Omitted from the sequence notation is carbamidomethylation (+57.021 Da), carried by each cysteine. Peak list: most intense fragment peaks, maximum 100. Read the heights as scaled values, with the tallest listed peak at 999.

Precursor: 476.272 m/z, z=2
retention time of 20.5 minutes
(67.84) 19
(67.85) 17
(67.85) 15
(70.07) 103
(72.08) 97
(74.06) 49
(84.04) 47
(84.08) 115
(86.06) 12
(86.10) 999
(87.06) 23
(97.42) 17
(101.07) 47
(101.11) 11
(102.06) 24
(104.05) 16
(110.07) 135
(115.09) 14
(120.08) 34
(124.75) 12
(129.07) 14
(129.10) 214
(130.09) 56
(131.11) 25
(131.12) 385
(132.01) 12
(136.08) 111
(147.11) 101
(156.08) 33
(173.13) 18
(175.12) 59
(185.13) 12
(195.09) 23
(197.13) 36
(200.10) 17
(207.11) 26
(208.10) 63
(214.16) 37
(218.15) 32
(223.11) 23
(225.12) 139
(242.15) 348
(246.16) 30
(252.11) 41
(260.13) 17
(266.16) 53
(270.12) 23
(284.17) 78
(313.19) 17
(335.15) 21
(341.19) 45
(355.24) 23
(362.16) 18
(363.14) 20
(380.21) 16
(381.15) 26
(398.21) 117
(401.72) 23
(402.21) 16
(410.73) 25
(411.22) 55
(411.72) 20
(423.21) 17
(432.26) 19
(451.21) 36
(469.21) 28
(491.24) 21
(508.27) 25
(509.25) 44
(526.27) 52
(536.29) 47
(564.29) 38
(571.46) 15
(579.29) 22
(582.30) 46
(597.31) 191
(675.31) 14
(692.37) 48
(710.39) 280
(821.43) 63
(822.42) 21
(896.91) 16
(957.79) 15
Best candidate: LQLAQGGHK (firm)
Chemical formula: C41H70N14O12 | Theoretical neutral mass: 950.5298 Da | Matched intensity: 63% | Measured neutral mass: 950.529 Da | Cleavage: one end was not made by the enzyme | Residues the ladder does not order: L1-Q2
Peak identities: immonium Q-NH3 (84.04), immonium K-NH3 (84.08), immonium L/I (86.10), immonium Q (101.07), immonium K (101.11), immonium H (110.07), y1-H2O (129.10), y1-NH3 (130.09), y1 (147.11), int. LA (185.13), int. GH (195.09), int. AQ (200.10), a2 (214.16), b2-NH3 (225.12), b2 (242.15), int. GGH (252.11), y2-H2O (266.16), y2 (284.17), int. QLA (313.19), y3 (341.19), b3 (355.24), y4-H2O (380.21), y4 (398.21), y8-NH3^2+ (411.22), y5-NH3 (509.25), y5 (526.27), y6 (597.31), y7 (710.39), y8-NH3 (821.43)

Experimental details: The proteins had been digested by trypsin. Peptides were fragmented with HCD and the spectra were recorded on Q Exactive.